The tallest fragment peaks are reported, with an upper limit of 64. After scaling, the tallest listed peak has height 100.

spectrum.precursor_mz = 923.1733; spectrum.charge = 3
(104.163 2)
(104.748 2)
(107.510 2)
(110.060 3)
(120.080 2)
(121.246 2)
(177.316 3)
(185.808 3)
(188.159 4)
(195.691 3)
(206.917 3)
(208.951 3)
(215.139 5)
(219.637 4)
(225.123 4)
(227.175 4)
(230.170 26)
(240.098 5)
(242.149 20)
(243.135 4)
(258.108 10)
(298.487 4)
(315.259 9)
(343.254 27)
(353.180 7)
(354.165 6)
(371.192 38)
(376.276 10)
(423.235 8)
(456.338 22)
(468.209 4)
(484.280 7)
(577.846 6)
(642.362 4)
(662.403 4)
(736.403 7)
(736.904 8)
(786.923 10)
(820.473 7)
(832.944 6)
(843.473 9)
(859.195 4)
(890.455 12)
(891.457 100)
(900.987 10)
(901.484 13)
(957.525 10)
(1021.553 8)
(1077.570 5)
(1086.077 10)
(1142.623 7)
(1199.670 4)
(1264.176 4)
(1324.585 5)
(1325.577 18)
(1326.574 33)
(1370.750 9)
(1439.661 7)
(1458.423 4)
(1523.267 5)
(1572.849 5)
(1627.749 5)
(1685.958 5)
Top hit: IQEIIEQLDITTSEYEK[+229.1629]EK[+229.1629] 99%
Modified residues: a TMT 6/10/11-plex tag on K17 and a TMT 6/10/11-plex tag on K19
Molecular formula: C117[13C]8H205N25[15N]2O42
Calculated monoisotopic mass: 2766.4945 Da
Mass error: +1.3 ppm
Matched intensity: 41%
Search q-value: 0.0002
Protein match: 60 kDa heat shock protein, mitochondrial (A0ABI7YC12)
Protein positions: 361-379
Species: Felis catus
Observed mass: 2766.498 Da
Stretches of unproven order: I1-Q2, Y15-E18
Fragment matches:
225.123 → b2-NH3
230.170 → intact tag
242.149 → b2
353.180 → b3-H2O
354.165 → b3-NH3
371.192 → b3
376.276 → y1
484.280 → b4
577.846 → y5++
642.362 → y6++
736.403 → y8++
736.904 → y8++ iso1
786.923 → y9++
843.473 → y10++
900.987 → y11++
901.484 → y11++ iso1
957.525 → y12++
1021.553 → y13++
1077.570 → y14-NH3++
1086.077 → y14++
1142.623 → y15++
1370.750 → y7
1572.849 → y9
1685.958 → y10

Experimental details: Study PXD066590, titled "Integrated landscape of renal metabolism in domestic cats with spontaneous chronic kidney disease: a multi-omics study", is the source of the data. Species: Felis catus. Recorded for this sample: material: kidney medulla. Digestion of the proteins employed trypsin. The instrument in this experiment was Orbitrap Fusion Lumos.